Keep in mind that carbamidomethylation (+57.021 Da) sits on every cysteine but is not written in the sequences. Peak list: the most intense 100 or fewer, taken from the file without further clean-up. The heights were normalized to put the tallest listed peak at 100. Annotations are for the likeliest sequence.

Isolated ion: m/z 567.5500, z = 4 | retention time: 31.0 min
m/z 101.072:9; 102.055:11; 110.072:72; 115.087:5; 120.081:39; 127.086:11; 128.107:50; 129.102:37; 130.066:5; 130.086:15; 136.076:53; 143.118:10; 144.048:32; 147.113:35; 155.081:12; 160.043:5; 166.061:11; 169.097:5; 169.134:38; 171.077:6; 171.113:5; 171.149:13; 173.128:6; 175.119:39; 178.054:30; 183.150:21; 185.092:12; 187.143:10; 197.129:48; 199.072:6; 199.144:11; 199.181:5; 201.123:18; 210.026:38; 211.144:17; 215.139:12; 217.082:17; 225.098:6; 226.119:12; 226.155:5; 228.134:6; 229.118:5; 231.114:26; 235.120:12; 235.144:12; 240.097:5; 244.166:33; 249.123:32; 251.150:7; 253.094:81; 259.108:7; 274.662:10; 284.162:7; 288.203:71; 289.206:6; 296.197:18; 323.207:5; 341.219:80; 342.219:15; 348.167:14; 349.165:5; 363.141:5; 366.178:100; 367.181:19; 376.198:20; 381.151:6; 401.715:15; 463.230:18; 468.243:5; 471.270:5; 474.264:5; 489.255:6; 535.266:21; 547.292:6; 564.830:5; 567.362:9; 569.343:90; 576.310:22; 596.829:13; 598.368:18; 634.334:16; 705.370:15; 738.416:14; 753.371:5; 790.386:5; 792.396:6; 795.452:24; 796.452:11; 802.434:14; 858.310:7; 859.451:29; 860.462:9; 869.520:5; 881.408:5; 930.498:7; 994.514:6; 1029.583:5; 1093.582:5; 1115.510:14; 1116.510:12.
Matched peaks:
y1 147.113
y2 244.166
y3 341.219
y3^2 171.113
y8 994.514
y9 1093.582
y9^2 547.292
y10^2 596.829
b2 253.094
b3 366.178
b4 463.230
b5 576.310
b7 792.396
y1-18 129.102
y1-17 130.086
y2-18 226.155
y3-18 323.207
y9-64 1029.583
y10-64^2 564.830
b3-18 348.167
a2 225.098
int(SPV) 284.162
int(PVV) 296.197
imm(Q) 101.072
imm(H) 110.072
y3 M+1 342.219
b3 M+1 367.181
ID: DHIPITDSPVVVQQHM(ox)LPPK, probability 0.99
Modifications: oxidation on M16
Monoisotopic mass: 2266.1780 Da
Intensity explained: 35%
Backbone bonds with an ion: 11 of 19
Neutral mass: 2266.171 Da
Residues whose order the peaks leave open: D1-H2, T6-D7, S8-V10, Q13-L17

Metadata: Organism(s): Homo sapiens. Sample conditions: material: ejaculated spermatozoa. The protease here was trypsin. Tandem mass spectra were obtained by HCD.